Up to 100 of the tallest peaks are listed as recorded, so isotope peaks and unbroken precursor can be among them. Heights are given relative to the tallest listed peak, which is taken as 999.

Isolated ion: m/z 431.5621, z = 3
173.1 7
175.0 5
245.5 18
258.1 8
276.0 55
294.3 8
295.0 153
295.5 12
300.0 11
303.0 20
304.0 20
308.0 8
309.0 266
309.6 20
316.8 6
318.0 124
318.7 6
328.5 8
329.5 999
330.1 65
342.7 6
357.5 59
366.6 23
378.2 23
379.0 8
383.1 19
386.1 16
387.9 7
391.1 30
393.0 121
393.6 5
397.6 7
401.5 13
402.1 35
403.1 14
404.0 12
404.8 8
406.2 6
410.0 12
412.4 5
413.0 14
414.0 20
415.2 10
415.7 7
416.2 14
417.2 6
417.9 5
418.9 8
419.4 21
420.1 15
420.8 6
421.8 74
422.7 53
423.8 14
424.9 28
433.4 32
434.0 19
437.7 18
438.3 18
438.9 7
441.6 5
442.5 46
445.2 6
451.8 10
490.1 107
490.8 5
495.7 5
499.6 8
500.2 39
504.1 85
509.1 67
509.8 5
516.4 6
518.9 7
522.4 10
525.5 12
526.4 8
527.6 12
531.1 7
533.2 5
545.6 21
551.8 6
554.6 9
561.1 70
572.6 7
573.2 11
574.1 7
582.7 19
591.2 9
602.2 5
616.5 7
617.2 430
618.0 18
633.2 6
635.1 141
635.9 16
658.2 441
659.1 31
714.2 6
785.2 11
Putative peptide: EKTYLPAVDEK
Confidence: very strong, 99%
Molecular formula: C58H93N13O20
Cleavages seen: 5 of 10
Protein: Apolipoprotein C-II (APOC2, P02655)
Organism: Homo sapiens
Termini: one end was not made by the enzyme
Order not fixed by the main ion series: E1-L5, E10-K11
Assigned peaks: {"276.0": "y2", "309.0": "b5-H2O++", "318.0": "b5++", "329.5": "y6++", "357.5": "b6-H2O++", "366.6": "b6++", "391.1": "y3", "393.0": "b7-H2O++", "402.1": "b7++", "490.1": "y4", "500.2": "b9-H2O++", "504.1": "b4-H2O", "561.1": "y5", "617.2": "b5-H2O", "618.0": "b5-H2O M+1", "635.1": "b5", "658.2": "y6", "659.1": "y6 M+1"}

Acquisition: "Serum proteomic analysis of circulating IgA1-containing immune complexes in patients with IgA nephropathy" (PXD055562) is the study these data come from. Origin (species): Homo sapiens. Peptides were generated by digestion with trypsin. The data come from LTQ Orbitrap Velos. Fragment tolerance: 0.5 m/z.